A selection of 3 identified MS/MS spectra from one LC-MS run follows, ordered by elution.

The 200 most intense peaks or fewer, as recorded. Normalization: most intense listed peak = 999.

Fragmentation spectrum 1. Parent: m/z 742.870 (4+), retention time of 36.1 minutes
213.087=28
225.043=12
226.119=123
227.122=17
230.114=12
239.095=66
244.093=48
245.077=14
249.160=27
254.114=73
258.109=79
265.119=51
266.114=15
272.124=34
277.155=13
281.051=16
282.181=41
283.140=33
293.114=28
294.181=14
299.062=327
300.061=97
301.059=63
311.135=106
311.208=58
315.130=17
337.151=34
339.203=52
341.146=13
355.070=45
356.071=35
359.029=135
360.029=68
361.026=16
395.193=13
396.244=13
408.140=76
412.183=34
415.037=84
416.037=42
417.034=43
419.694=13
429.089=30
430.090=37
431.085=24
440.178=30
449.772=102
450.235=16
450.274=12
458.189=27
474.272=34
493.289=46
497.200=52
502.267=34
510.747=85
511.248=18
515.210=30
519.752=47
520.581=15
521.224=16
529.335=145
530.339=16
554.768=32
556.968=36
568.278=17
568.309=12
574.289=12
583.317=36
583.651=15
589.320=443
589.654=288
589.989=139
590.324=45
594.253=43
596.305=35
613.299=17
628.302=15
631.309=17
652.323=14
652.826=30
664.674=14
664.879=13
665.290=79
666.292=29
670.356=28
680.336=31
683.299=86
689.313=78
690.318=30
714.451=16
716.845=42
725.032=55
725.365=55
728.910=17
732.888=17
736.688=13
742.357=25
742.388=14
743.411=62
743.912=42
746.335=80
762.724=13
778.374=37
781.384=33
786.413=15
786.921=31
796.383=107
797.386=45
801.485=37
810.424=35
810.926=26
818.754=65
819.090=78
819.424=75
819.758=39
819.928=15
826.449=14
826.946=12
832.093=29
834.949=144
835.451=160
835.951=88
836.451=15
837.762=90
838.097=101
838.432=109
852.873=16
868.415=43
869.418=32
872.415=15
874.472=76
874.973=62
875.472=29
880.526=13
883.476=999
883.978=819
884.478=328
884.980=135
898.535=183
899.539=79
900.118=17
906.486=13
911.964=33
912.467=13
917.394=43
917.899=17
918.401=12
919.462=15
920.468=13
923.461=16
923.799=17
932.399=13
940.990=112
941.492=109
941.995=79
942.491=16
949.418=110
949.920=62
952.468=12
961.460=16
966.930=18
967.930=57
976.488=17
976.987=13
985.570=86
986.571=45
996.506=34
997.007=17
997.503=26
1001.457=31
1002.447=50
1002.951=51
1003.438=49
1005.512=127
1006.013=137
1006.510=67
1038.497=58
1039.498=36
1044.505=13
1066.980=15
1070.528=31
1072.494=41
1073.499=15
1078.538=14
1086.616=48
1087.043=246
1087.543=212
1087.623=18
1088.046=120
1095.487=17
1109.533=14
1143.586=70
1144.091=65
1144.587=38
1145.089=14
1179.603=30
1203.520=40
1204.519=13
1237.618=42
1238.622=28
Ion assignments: 728.910 (y14++), 786.413 (y15++ +D), 834.949 (y16++ +P), 556.968 (y16+++), 883.476 (y17++ +P), 589.320 (y17+++), 940.990 (y18++ +D), 1005.512 (y19++ +E), 1087.043 (y20++ +Y), 725.032 (y20+++), 1143.586 (y21++ +L), 762.724 (y21+++), 818.754 (y23+++ +PA), 837.762 (y24+++ +G), 923.461 (y27+++ +AGE), 272.124 (b3 +EAA), 458.189 (b5 +GE), 515.210 (b6 +G), 683.299 (b8 +PA), 796.383 (b9 +L), 1203.520 (b12 +YED), 826.449 (y16-NH3++), 874.472 (y17-H2O++), 996.506 (y19-H2O++), 1078.538 (y20-NH3++), 254.114 (b3-H2O), 311.135 (b4-H2O), 440.178 (b5-H2O), 497.200 (b6-H2O), 594.253 (b7-H2O), 665.290 (b8-H2O), 778.374 (b9-H2O), 589.654 (y17+++ isotope), 589.989 (y17+++ 2nd isotope), 590.324 (y17+++ 3rd isotope), 666.292 (b8-H2O isotope), 725.365 (y20+++ isotope), 797.386 (b9 isotope), 819.090 (y23+++ isotope), 819.424 (y23+++ 2nd isotope), 819.758 (y23+++ 3rd isotope), 826.946 (y16-NH3++ isotope), 835.451 (y16++ isotope), 835.951 (y16++ 2nd isotope), 836.451 (y16++ 3rd isotope), 838.097 (y24+++ isotope), 838.432 (y24+++ 2nd isotope), 874.973 (y17-H2O++ isotope), 875.472 (y17-H2O++ 2nd isotope), 883.978 (y17++ isotope), 884.478 (y17++ 2nd isotope), 884.980 (y17++ 3rd isotope), 923.799 (y27+++ isotope), 941.492 (y18++ isotope), 941.995 (y18++ 2nd isotope), 942.491 (y18++ 3rd isotope), 997.007 (y19-H2O++ isotope), 997.503 (y19-H2O++ 2nd isotope), 1006.013 (y19++ isotope), 1006.510 (y19++ 2nd isotope), 1087.543 (y20++ isotope), 1088.046 (y20++ 2nd isotope), 1144.091 (y21++ isotope), 1144.587 (y21++ 2nd isotope), 1145.089 (y21++ 3rd isotope), 1204.519 (b12 isotope)
Likeliest peptide: EAAGEGPALYEDPPDQ(deam)KTSPSGKPATLKI
Confidence in the match: good, 90%
Intensity explained: 57%
From protein: DNA repair nuclease/redox regulator APEX1 (APEX1, P27695)
Protein positions: 36-64
Taxon: Homo sapiens
Neutral mass: 2967.451 Da

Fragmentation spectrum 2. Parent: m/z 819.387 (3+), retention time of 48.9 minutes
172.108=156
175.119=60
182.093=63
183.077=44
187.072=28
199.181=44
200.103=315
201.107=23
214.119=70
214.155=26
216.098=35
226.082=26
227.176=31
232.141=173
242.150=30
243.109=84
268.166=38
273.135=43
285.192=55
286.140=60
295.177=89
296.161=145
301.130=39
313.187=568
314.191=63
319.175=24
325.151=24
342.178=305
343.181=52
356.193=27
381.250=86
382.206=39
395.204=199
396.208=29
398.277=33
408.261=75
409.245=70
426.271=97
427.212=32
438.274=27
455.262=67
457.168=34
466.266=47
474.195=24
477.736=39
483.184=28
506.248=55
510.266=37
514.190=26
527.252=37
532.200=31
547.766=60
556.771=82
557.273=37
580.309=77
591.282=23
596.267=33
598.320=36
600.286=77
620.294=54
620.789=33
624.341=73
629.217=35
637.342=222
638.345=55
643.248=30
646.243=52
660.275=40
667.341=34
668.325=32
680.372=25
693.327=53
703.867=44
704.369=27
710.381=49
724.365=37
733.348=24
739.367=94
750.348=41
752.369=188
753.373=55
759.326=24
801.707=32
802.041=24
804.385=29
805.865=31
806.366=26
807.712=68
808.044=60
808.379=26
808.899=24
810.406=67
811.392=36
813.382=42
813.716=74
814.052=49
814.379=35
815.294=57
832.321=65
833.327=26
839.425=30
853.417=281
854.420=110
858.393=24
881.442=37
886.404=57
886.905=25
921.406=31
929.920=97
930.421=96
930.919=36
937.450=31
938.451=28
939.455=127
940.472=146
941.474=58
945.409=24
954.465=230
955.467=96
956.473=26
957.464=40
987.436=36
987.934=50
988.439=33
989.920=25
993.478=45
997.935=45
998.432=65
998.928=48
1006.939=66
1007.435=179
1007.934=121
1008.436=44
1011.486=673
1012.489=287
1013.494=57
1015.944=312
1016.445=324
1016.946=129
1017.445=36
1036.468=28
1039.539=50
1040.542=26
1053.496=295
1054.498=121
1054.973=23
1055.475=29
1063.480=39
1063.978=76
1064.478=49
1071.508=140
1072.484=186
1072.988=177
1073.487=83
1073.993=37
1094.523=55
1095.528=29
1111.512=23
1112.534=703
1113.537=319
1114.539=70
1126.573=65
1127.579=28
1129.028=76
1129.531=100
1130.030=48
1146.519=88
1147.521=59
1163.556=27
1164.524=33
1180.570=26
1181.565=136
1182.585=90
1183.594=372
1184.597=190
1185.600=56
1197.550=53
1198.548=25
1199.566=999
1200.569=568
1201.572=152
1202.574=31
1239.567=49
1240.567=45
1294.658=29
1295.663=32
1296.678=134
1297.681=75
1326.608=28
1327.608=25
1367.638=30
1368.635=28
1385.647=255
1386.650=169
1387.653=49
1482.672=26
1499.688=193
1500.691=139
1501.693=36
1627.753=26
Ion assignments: 853.417 (y7), 427.212 (y7++), 954.465 (y8 +T), 477.736 (y8++), 1011.486 (y9 +G), 506.248 (y9++), 1112.534 (y10 +T), 556.771 (y10++), 1199.566 (y11 +S), 600.286 (y11++), 1385.647 (y12 +W), 693.327 (y12++), 1499.688 (y13 +N), 750.348 (y13++), 1627.753 (y14 +Q), 886.404 (y16++ +GS), 929.920 (y17++ +S), 987.436 (y18++ +D), 1015.944 (y19++ +G), 1072.484 (y20++ +L), 1129.028 (y21++ +L), 1164.524 (y22++ +A), 200.103 (b2 +QA), 313.187 (b3 +L), 426.271 (b4 +L), 598.320 (b6 +GD), 957.464 (b10), 1071.508 (b11 +N), 937.450 (y8-NH3), 993.478 (y9-H2O), 1094.523 (y10-H2O), 547.766 (y10-H2O++), 1181.565 (y11-H2O), 591.282 (y11-H2O++), 1367.638 (y12-H2O), 1482.672 (y13-NH3), 805.865 (y14-NH3++), 921.406 (y17-NH3++), 1006.939 (y19-H2O++), 1007.435 (y19-NH3++), 1063.480 (y20-H2O++), 1063.978 (y20-NH3++), 182.093 (b2-H2O), 183.077 (b2-NH3), 295.177 (b3-H2O), 296.161 (b3-NH3), 408.261 (b4-H2O), 409.245 (b4-NH3), 466.266 (b5-NH3), 580.309 (b6-H2O), 667.341 (b7-H2O), 668.325 (b7-NH3), 724.365 (b8-H2O), 811.392 (b9-H2O), 939.455 (b10-H2O), 1053.496 (b11-H2O), 1239.567 (b12-H2O), 1326.608 (b13-H2O), 172.108 (a2), 285.192 (a3), 813.382 (p-H2O+++), 813.716 (p-NH3+++), 201.107 (b2 isotope), 314.191 (b3 isotope), 557.273 (y10++ isotope), 806.366 (y14-NH3++ isotope), 814.052 (p-NH3+++ isotope), 814.379 (p-NH3+++ 2nd isotope), 854.420 (y7 isotope), 886.905 (y16++ isotope), 930.421 (y17++ isotope), 930.919 (y17++ 2nd isotope), 938.451 (y8-NH3 isotope), 955.467 (y8 isotope), 956.473 (y8 2nd isotope), 987.934 (y18++ isotope), 988.439 (y18++ 2nd isotope), 1007.934 (y19-NH3++ isotope), 1008.436 (y19-NH3++ 2nd isotope), 1012.489 (y9 isotope), 1013.494 (y9 2nd isotope), 1016.445 (y19++ isotope), 1016.946 (y19++ 2nd isotope), 1017.445 (y19++ 3rd isotope), 1054.498 (b11-H2O isotope), 1064.478 (y20-NH3++ isotope), 1072.988 (y20++ isotope), 1073.487 (y20++ 2nd isotope), 1073.993 (y20++ 3rd isotope), 1095.528 (y10-H2O isotope), 1113.537 (y10 isotope), 1114.539 (y10 2nd isotope), 1129.531 (y21++ isotope), 1130.030 (y21++ 2nd isotope), 1200.569 (y11 isotope), 1201.572 (y11 2nd isotope), 1202.574 (y11 3rd isotope), 1240.567 (b12-H2O isotope), 1327.608 (b13-H2O isotope), 1368.635 (y12-H2O isotope), 1386.650 (y12 isotope), 1387.653 (y12 2nd isotope), 1500.691 (y13 isotope), 1501.693 (y13 2nd isotope)
Likeliest peptide: QALLGDSGSQNWSTGTTDKYGR(cit)L
Confidence in the match: good, 90%
Intensity explained: 69%
From protein: Syntaxin-6 (STX6, O43752)
Protein positions: 121-143
Taxon: Homo sapiens
Neutral mass: 2455.139 Da

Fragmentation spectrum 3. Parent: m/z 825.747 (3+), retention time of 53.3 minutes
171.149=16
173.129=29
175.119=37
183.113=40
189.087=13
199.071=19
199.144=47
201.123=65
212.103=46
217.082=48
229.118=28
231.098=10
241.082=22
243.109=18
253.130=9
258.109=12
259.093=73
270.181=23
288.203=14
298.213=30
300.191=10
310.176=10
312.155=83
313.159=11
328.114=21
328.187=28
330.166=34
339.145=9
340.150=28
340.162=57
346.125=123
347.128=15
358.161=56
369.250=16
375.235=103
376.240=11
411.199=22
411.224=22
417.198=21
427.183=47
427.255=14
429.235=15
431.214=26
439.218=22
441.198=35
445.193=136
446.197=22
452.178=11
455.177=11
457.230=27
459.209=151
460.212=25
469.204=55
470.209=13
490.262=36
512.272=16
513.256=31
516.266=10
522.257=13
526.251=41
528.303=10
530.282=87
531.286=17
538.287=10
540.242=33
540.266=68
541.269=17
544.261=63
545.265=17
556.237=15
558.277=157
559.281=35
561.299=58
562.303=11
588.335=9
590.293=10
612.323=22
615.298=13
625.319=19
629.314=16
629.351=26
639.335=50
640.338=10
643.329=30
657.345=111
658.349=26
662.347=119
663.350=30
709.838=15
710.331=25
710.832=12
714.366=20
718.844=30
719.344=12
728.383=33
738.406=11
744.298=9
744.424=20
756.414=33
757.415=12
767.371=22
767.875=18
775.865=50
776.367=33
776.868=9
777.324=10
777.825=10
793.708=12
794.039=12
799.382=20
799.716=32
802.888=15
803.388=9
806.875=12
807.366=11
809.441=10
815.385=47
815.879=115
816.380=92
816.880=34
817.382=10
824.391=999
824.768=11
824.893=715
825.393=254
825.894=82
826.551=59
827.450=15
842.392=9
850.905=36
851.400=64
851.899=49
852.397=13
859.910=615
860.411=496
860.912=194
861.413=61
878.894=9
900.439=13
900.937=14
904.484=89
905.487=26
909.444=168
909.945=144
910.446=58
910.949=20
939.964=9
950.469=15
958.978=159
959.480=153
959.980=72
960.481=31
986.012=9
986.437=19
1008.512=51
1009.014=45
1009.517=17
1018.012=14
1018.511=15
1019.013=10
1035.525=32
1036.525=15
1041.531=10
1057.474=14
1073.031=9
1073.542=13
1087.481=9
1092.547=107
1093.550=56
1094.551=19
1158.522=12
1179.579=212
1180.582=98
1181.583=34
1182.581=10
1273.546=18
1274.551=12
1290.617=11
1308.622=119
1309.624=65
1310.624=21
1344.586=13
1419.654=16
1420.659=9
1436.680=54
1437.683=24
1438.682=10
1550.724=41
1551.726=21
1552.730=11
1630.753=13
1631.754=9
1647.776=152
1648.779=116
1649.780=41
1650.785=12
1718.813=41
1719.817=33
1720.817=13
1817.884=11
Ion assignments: 201.123 (b2 +LS), 330.166 (b3 +E), 459.209 (b4 +E), 558.277 (b5 +V), 657.345 (b6 +V), 756.414 (b7 +V), 827.450 (b8 +A), 1179.579 (b22++), 538.287 (y10-H2O++), 767.371 (y14-H2O++), 183.113 (b2-H2O), 312.155 (b3-H2O), 441.198 (b4-H2O), 540.266 (b5-H2O), 639.335 (b6-H2O), 738.406 (b7-H2O), 809.441 (b8-H2O), 173.129 (a2), 431.214 (a4), 530.282 (a5), 629.351 (a6), 270.181 (internal VVA), 298.213 (internal VVV), 310.176 (internal EVV-H2O), 328.114 (internal SEE-H2O), 328.187 (internal EVV), 340.150 (internal EEV-H2O), 340.162 (internal PNQ), 346.125 (internal SEE), 358.161 (internal EEV), 369.250 (internal VVVA), 411.199 (internal APNQ), 427.255 (internal EVVV), 445.193 (internal SEEV), 457.230 (internal EEVV), 469.204 (internal PNQE), 556.237 (internal PNQES), 313.159 (b3-H2O isotope), 347.128 (internal SEE isotope), 446.197 (internal SEEV isotope), 460.212 (b4 isotope), 470.209 (internal PNQE isotope), 531.286 (a5 isotope), 541.269 (b5-H2O isotope), 559.281 (b5 isotope), 640.338 (b6-H2O isotope), 658.349 (b6 isotope), 757.415 (b7 isotope), 767.875 (y14-H2O++ isotope)
Likeliest peptide: LSEEVVVAPNQESGM(ox)KTADSLRV
Confidence in the match: good, 90%
Intensity explained: 21%
From protein: Zinc finger CCCH domain-containing protein 14 (ZC3H14, Q6PJT7)
Protein positions: 474-496
Taxon: Homo sapiens
Neutral mass: 2474.219 Da

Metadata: The sample comes from Homo sapiens. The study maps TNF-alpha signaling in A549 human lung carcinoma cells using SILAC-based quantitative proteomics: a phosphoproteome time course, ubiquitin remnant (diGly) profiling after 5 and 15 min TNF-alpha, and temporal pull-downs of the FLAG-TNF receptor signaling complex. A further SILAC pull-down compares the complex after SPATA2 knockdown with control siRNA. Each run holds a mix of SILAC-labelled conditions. Fragmentation type: HCD.